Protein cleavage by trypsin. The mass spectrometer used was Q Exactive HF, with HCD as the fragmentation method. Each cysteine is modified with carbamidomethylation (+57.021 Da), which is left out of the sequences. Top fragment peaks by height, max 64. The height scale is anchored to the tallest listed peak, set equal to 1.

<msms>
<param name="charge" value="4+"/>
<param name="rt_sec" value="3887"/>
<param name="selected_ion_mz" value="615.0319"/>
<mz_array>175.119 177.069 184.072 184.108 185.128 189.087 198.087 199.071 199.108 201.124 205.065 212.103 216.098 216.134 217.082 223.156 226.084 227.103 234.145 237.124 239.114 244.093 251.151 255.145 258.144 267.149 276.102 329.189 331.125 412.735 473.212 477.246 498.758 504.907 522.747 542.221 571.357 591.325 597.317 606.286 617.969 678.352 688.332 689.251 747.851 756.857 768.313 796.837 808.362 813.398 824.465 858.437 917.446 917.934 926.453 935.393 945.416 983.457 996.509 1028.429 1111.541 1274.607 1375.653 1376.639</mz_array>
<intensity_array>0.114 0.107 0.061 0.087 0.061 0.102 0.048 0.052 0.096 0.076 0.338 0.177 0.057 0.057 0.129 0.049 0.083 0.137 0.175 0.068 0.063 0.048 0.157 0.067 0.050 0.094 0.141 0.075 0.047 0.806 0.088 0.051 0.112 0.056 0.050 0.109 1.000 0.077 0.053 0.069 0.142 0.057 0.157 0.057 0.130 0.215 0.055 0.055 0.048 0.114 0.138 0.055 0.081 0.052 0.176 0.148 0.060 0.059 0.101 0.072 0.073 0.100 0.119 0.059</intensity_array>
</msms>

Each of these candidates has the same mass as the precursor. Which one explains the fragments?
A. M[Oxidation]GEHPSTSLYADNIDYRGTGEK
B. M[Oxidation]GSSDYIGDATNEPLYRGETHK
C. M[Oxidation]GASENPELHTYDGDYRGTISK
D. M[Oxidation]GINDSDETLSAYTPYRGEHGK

C

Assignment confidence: 99%
Ion assignments:
177.069	a2
189.087	int. SE-CO
198.087	int. GAS-H2O
199.071	int. SE-H2O
199.108	int. PE-CO
201.124	int. IS
205.065	b2
212.103	b3-CH4SO
216.098	int. GAS
216.134	y2-H2O
217.082	int. SE
223.156	int. LH-CO
226.084	int. EN-H2O
227.103	int. PE
234.145	y2
239.114	int. HT
244.093	int. EN
251.151	int. LH
276.102	b3
331.125	int. SEN
412.735	y7^2
477.246	int. PELH
498.758	y9^2
504.907	y13^3
542.221	b6-CH4SO
617.969	y16^3
688.332	y12^2
747.851	y13-H2O^2
756.857	y13^2
768.313	b8-CH4SO
813.398	y14^2
824.465	y7
917.446	y16-H2O^2
917.934	y16-NH3^2
926.453	y16^2
945.416	b9
983.457	y17^2
996.509	y9
1111.541	y10
1274.607	y11
1375.653	y12